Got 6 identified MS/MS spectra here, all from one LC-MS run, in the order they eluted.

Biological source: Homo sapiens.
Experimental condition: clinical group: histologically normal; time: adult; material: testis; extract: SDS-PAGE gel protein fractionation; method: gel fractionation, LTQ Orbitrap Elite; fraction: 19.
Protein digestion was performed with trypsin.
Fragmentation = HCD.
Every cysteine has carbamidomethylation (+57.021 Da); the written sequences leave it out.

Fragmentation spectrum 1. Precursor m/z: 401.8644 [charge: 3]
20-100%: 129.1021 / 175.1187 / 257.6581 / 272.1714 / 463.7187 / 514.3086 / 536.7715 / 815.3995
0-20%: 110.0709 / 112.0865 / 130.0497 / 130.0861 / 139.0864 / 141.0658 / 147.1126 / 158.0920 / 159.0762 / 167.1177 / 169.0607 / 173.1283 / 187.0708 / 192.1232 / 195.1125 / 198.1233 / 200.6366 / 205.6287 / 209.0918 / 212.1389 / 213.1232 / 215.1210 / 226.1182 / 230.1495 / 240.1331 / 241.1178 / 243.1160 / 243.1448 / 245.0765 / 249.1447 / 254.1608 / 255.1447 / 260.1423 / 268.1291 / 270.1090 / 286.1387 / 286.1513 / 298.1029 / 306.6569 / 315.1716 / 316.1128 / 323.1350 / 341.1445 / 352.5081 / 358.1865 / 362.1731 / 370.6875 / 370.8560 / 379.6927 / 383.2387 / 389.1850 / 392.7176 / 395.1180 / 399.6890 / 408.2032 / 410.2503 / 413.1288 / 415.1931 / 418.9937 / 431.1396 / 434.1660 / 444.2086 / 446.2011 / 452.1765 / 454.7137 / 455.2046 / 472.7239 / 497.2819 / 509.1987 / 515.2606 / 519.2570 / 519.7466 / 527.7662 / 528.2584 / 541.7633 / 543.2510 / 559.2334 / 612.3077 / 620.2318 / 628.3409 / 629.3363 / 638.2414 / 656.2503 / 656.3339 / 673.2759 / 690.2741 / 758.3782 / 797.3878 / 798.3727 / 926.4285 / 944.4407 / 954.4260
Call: MKEGEN(deam)NKPR (0.99)
Modified residues: deamidation on N6
Chemical formula: C48H82N16O18S
Intensity explained: 60%
Precursor neutral mass: 1202.571 Da
Residues whose order the peaks leave open: none
Labelled peaks:
112.0865,Imm-R-NH3
158.0920,y1-NH3
159.0762,int(EG-CO)
169.0607,int(EG-H2O)
175.1187,y1
187.0708,int(EG)
192.1232,y3-NH3 2+
200.6366,y3 2+
243.1160,b2-NH3
243.1448,int(NK)
245.0765,int(EN(deam))
249.1447,y4-NH3 2+
254.1608,y2-H2O
255.1447,y2-NH3
257.6581,y4 2+
260.1423,b2
272.1714,y2
298.1029,int(EGE-H2O)
306.6569,y5-NH3 2+
315.1716,y5 2+
316.1128,int(EGE)
358.1865,y9 3+
370.6875,y6-H2O 2+
379.6927,y6 2+
383.2387,y3-NH3
389.1850,b3
399.6890,y7-NH3 2+
408.2032,y7 2+
431.1396,int(EGEN(deam))
444.2086,int(KEGE)
446.2011,b4
463.7187,y8-H2O 2+
472.7239,y8 2+
497.2819,y4-NH3
514.3086,y4
527.7662,y9-H2O 2+
528.2584,y9-NH3 2+
536.7715,y9 2+
612.3077,y5-NH3
629.3363,y5
690.2741,b6
758.3782,y6
797.3878,y7-H2O
798.3727,y7-NH3
815.3995,y7
926.4285,y8-H2O
944.4407,y8

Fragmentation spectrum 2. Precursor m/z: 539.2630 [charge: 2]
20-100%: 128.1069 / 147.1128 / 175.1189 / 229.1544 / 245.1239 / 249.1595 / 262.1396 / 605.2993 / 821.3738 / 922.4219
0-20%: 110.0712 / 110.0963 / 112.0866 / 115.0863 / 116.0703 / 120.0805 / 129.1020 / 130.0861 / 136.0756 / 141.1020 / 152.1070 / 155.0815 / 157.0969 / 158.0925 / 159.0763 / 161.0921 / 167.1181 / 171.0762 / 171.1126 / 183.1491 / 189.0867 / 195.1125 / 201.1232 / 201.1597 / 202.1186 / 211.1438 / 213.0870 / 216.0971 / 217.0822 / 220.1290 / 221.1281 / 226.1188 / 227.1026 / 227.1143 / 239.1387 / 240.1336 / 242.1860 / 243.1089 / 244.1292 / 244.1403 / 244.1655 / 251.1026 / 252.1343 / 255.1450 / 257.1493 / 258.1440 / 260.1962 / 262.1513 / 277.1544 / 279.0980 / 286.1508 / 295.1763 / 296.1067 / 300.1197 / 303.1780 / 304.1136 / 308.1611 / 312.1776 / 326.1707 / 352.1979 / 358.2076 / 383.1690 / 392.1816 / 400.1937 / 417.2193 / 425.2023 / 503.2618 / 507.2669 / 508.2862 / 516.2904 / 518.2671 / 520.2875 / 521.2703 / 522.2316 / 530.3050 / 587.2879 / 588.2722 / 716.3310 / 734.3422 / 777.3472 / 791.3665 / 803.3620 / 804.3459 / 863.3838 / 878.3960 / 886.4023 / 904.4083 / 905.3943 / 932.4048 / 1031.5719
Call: (ac)-LTSESTNQR (0.99)
Modified residues: acetylation on the N-terminus
Chemical formula: C42H72N14O19
Intensity explained: 55%
Precursor neutral mass: 1076.511 Da
Residues whose order the peaks leave open: none
Labelled peaks:
112.0866,Imm-R-NH3
128.1069,a1
158.0925,y1-NH3
161.0921,int(TS-CO)
171.0762,int(TS-H2O)
175.1189,y1
189.0867,int(TS)
216.0971,int(TN)
217.0822,int(SE)
229.1544,a2
239.1387,b2-H2O
243.1089,int(NQ)
257.1493,b2
286.1508,y2-NH3
303.1780,y2
304.1136,int(SES)
326.1707,b3-H2O
400.1937,y3-NH3
417.2193,y3
518.2671,y4
587.2879,y5-H2O
588.2722,y5-NH3
605.2993,y5
716.3310,y6-H2O
734.3422,y6
803.3620,y7-H2O
804.3459,y7-NH3
821.3738,y7
904.4083,y8-H2O
905.3943,y8-NH3
922.4219,y8

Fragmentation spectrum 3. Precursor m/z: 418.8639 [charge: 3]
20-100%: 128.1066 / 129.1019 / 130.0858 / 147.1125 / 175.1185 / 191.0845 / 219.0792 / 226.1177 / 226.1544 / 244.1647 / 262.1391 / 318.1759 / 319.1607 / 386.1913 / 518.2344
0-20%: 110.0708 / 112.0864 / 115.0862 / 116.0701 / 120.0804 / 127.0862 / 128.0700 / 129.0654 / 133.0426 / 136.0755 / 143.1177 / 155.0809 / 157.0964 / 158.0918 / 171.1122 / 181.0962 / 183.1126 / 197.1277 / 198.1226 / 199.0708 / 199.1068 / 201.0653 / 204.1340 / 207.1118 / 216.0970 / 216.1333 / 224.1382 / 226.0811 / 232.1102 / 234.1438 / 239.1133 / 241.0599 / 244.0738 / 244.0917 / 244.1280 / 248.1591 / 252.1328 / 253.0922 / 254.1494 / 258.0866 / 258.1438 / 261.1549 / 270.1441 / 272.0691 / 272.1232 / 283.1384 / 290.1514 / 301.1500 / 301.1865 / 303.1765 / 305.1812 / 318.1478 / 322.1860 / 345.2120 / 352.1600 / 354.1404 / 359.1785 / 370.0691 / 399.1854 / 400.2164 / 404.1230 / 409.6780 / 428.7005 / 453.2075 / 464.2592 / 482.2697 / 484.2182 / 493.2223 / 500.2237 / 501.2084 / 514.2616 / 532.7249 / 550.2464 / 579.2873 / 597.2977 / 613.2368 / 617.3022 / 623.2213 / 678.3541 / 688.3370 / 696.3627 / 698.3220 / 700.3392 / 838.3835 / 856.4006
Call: (ac)-LNECVDHTPK (0.99)
Modified residues: acetylation on the N-terminus
Chemical formula: C52H83N15O19S
Intensity explained: 40%
Precursor neutral mass: 1253.570 Da
Residues whose order the peaks leave open: none
Labelled peaks:
110.0708,Imm-H
128.1066,a1
129.1019,y1-H2O
130.0858,y1-NH3
133.0426,Imm-C(cam)
147.1125,y1
226.1544,y2-H2O
244.1647,y2
252.1328,b2-H2O
270.1441,b2
345.2120,y3
352.1600,int(VDH)
354.1404,int(DHT)
399.1854,b3
404.1230,int(NEC)
428.7005,y7 2+
453.2075,int(VDHT)
464.2592,y4-H2O
482.2697,y4
484.2182,y8-H2O 2+
493.2223,y8 2+
550.2464,y9 2+
579.2873,y5-H2O
597.2977,y5
678.3541,y6-H2O
696.3627,y6
838.3835,y7-H2O
856.4006,y7

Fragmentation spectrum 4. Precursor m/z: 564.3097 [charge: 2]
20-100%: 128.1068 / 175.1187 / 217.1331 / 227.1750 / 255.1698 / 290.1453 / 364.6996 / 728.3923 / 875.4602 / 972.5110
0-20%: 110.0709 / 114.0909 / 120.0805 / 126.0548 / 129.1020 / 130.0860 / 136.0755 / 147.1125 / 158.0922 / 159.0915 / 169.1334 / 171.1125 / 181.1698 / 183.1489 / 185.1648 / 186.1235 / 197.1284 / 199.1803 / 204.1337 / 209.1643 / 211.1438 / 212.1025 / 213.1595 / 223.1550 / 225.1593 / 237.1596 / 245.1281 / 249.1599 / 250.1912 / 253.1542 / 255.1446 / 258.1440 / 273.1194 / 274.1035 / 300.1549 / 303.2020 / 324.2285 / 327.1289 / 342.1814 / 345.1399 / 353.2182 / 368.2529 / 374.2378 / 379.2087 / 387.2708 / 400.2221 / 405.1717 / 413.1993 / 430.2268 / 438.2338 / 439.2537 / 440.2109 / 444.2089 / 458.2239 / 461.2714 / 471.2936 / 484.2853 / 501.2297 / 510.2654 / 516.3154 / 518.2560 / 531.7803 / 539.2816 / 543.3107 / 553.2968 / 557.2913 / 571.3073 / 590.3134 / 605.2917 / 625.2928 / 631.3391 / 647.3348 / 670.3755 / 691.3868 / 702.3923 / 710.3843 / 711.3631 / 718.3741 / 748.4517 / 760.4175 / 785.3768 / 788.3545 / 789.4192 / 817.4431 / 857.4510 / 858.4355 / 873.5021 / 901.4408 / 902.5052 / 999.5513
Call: (ac)-LPFPIIDDR (0.99)
Modified residues: acetylation on the N-terminus
Chemical formula: C53H82N12O15
Intensity explained: 67%
Precursor neutral mass: 1126.605 Da
Residues whose order the peaks leave open: none
Labelled peaks:
120.0805,Imm-F
128.1068,a1
158.0922,y1-NH3
175.1187,y1
183.1489,int(PI-CO)
199.1803,int(II-CO)
211.1438,int(PI)
217.1331,int(PF-CO)
225.1593,a2
227.1750,int(II)
245.1281,int(PF)
253.1542,b2
273.1194,y2-NH3
290.1453,y2
324.2285,int(PII)
342.1814,int(PFP)
364.6996,y6 2+
400.2221,b3
405.1717,y3
438.2338,y7 2+
439.2537,int(PIID)
471.2936,int(FPII)
501.2297,y4-NH3
518.2560,y4
631.3391,y5
710.3843,y6-H2O
711.3631,y6-NH3
728.3923,y6
857.4510,y7-H2O
858.4355,y7-NH3
875.4602,y7
972.5110,y8
Further peaks fit a co-eluting peptide: LQHIQAPLSWELVR [z=3] - b3 379.2087, y3 387.2708, y4 516.3154, b6 691.3868, y5 702.3923, y6 789.4192, y7 902.5052

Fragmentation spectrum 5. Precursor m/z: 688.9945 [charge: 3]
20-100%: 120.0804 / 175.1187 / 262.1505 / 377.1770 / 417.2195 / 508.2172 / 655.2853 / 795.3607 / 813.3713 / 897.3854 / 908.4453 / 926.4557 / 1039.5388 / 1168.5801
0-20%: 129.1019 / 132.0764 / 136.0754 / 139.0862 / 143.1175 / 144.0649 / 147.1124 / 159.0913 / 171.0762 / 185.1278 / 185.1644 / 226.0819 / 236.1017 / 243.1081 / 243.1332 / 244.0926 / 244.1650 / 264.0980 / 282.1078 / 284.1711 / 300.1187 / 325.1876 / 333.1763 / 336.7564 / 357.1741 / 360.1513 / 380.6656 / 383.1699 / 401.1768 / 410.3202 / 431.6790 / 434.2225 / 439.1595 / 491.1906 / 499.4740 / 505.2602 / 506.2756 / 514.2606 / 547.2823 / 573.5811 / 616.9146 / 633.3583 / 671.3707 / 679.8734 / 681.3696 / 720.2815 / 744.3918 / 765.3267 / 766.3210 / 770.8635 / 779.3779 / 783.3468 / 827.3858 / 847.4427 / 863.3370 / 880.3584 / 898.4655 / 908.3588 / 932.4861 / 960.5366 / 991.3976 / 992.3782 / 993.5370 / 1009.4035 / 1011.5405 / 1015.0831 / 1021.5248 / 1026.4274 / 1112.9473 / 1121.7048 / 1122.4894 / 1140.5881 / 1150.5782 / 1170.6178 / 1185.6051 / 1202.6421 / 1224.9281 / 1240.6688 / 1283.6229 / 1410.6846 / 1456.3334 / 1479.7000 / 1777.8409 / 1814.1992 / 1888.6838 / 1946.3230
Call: (ac)-EQIREDILENQFMDSR (0.99)
Modified residues: acetylation on the N-terminus
Chemical formula: C86H137N25O32S
Intensity explained: 71%
Precursor neutral mass: 2063.962 Da
Residues whose order the peaks leave open: E1-Q2, I3-D6
Labelled peaks:
120.0804,Imm-F
144.0649,a1
175.1187,y1
226.0819,int(EN-H2O)
243.1081,int(NQ)
243.1332,int(LE)
244.0926,int(EN)
262.1505,y2
282.1078,b2-H2O
300.1187,b2
357.1741,int(LEN)
360.1513,y3-NH3
377.1770,y3
383.1699,y6-H2O 2+
401.1768,int(RED)
491.1906,y4-NH3
508.2172,y4
514.2606,int(IRED)
655.2853,y5
765.3267,y6-H2O
766.3210,y6-NH3
770.8635,b12-NH3 2+
779.3779,b12 2+
783.3468,y6
795.3607,b6-H2O
813.3713,b6
880.3584,y7-NH3
897.3854,y7
898.4655,a7
908.4453,b7-H2O
926.4557,b7
1009.4035,y8-NH3
1011.5405,a8
1021.5248,b8-H2O
1026.4274,y8
1039.5388,b8
1122.4894,y9-NH3
1140.5881,a9
1150.5782,b9-H2O
1168.5801,b9
1410.6846,b11

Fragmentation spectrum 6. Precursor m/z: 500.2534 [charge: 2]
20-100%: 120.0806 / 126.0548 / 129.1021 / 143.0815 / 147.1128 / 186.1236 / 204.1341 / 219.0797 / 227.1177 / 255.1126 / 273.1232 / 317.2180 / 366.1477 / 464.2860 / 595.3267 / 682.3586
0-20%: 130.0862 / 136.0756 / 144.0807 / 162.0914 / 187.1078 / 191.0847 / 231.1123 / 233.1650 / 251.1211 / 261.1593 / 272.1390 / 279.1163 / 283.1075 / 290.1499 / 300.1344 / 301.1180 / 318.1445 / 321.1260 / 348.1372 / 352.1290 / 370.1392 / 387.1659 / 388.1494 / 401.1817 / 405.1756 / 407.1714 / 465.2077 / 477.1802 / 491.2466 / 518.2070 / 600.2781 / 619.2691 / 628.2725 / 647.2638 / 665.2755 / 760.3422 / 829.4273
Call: (ac)-QFSMFLGK (0.99)
Modified residues: acetylation on the N-terminus
Chemical formula: C47H70N10O12S
Intensity explained: 66%
Precursor neutral mass: 998.492 Da
Residues whose order the peaks leave open: none
Labelled peaks:
120.0806,Imm-F
129.1021,y1-H2O
130.0862,y1-NH3
143.0815,a1
147.1128,y1
186.1236,y2-H2O
187.1078,y2-NH3
191.0847,int(SM-CO)
204.1341,y2
219.0797,int(SM)
233.1650,int(FL-CO)
251.1211,int(MF-CO)
261.1593,int(FL)
279.1163,int(MF)
290.1499,a2
300.1344,b2-H2O
301.1180,b2-NH3
317.2180,y3
318.1445,b2
348.1372,int(FSM-H2O)
366.1477,int(FSM)
387.1659,b3-H2O
388.1494,b3-NH3
405.1756,b3
464.2860,y4
491.2466,parent-H2O 2+
518.2070,b4-H2O
595.3267,y5
665.2755,b5-H2O
682.3586,y6
829.4273,y7